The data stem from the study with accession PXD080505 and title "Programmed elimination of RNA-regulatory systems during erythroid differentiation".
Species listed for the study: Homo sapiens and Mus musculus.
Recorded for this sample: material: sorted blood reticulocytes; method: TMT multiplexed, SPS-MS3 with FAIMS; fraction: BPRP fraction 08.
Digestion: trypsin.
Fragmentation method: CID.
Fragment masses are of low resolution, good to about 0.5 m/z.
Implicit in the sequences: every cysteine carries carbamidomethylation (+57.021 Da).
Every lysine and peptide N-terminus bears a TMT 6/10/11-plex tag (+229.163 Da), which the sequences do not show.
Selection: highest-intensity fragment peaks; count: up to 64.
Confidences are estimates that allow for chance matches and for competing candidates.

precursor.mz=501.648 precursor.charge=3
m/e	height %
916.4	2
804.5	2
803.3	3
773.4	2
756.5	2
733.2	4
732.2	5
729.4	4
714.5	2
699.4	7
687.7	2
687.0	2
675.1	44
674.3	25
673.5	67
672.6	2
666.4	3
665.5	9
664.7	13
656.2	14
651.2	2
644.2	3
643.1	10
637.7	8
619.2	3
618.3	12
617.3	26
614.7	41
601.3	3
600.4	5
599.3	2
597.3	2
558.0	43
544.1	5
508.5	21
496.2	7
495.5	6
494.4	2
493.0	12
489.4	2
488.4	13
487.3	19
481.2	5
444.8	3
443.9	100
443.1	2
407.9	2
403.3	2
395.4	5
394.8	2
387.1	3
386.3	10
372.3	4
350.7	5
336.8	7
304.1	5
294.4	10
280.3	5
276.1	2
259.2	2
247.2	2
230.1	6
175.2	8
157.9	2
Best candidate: KLADEVITR (0.99)
Modified residues: only the fixed ones | Share of listed intensity explained: 48% | Backbone bonds with an ion: 7 of 8 | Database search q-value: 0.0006
Assigned peaks: 175.2 = y1+, 259.2 = y2-NH3+, 294.4 = b1++, 372.3 = y3-NH3+, 386.3 = b3++, 443.9 = b4++, 508.5 = b5++, 558.0 = b6++, 600.4 = y5-NH3+, 614.7 = b7++, 617.3 = y5+, 618.3 = y5+ isotope, 656.2 = b8-H2O++, 664.7 = b8++